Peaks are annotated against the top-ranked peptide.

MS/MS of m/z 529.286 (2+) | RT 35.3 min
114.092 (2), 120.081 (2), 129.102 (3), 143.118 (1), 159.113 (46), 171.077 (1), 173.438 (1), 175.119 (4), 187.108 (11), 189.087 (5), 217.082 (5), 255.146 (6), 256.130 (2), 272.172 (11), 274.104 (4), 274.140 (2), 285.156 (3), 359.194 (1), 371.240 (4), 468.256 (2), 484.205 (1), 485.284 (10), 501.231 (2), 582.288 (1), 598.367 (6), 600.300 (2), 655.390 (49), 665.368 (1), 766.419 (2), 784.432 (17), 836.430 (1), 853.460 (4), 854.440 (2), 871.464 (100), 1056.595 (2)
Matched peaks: 175.119: y1, 272.172: y2, 371.240: y3, 485.284: y4, 598.367: y5, 655.390: y6, 784.432: y7, 871.464: y8, 187.108: b2, 274.140: b3, 255.146: y2-NH3, 468.256: y4-NH3, 766.419: y7-H2O, 853.460: y8-H2O, 854.440: y8-NH3, 256.130: b3-H2O, 159.113: a2, 189.087: int(SE-CO), 217.082: int(SE), 274.104: int(SEG), 285.156: int(GLN)
Suggested sequence: SVSEGLNVPR
Match confidence: 0.99
Chemical formula: C44H76N14O16 | Share of listed intensity explained: 93% | Backbone bonds with an ion: 8 of 9 | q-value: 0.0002 | Species: Homo sapiens | Precursor neutral mass: 1056.557 Da

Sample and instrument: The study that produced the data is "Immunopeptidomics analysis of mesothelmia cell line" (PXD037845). The sample was sourced from Homo sapiens. Sample preparation did not include digestion with a protease. Instrument | Orbitrap Fusion.